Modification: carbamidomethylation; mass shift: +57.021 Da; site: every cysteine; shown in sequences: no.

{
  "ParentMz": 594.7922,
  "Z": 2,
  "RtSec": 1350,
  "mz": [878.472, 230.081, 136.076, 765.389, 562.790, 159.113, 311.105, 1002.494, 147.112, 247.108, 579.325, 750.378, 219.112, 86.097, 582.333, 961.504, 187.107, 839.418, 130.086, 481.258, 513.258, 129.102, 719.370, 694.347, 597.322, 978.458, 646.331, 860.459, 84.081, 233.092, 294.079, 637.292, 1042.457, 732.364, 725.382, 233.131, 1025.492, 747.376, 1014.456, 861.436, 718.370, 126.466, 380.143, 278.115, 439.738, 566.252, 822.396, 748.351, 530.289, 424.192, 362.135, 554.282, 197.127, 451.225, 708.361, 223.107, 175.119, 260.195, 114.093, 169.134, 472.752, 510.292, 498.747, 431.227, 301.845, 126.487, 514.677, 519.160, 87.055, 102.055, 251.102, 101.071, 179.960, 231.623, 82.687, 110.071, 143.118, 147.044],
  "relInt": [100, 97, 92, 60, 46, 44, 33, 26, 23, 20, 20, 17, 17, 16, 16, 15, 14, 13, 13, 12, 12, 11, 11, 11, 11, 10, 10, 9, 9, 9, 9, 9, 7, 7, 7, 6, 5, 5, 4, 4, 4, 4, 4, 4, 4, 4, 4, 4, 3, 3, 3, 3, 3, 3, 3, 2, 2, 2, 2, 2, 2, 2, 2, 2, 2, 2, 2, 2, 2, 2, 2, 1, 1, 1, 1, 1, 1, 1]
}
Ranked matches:
- YM[+15.9949]IADRFEK - 0.99
Chemical formula: C53H81N13O16S; Theoretical neutral mass: 1187.5645 Da; Mass error: +4.5 ppm; Explained intensity: 57%; Bonds covered: 6 of 8; Organism: Sordaria macrospora; Measured neutral mass: 1187.570 Da; Order not shown by the fragments: R6-E8
Fragment matches:
- y1+, 147.11
- y4+, 579.33
- y5+, 694.35
- y6+, 765.39
- y7+, 878.47
- y7++, 439.74
- y8+, 1025.49
- y8++, 513.26
- b2+, 311.11
- b3+, 424.19
- b8+, 1042.46
- y1-H2O+, 129.10
- y1-NH3+, 130.09
- y6-H2O+, 747.38
- y7-H2O+, 860.46
- y7-NH3+, 861.44
- y7-NH3++, 431.23
- y8-CH4SO+, 961.50
- y8-CH4SO++, 481.26
- b2-CH4SO+, 247.11
- b6-H2O+, 748.35
- b8-CH4SO+, 978.46
- prec-CH4SO++, 562.79
- K-NH3 immonium, 84.08
- L/I immonium, 86.10
- E immonium, 102.06
- Y immonium, 136.08
Probable co-eluting peptide: SVYNQSSYIK [z=2] - b2+ 187.11, y2+ 260.20, y4+ 510.29, y5+ 597.32, y6+ 725.38, y7+ 839.42

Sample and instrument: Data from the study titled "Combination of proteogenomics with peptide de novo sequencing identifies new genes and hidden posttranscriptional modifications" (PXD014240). Species of origin: Sordaria macrospora. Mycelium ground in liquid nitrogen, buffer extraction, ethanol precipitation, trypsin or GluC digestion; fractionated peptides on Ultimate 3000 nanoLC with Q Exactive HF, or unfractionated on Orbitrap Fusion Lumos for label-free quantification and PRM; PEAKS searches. Conditions of this sample: strain: R19027 (wild type); genotype: wild type; genome: PRJNA391581; material: mycelium; time: 7 days; medium: BMM liquid medium; method: trypsin digestion, pH 8. Enzyme: trypsin.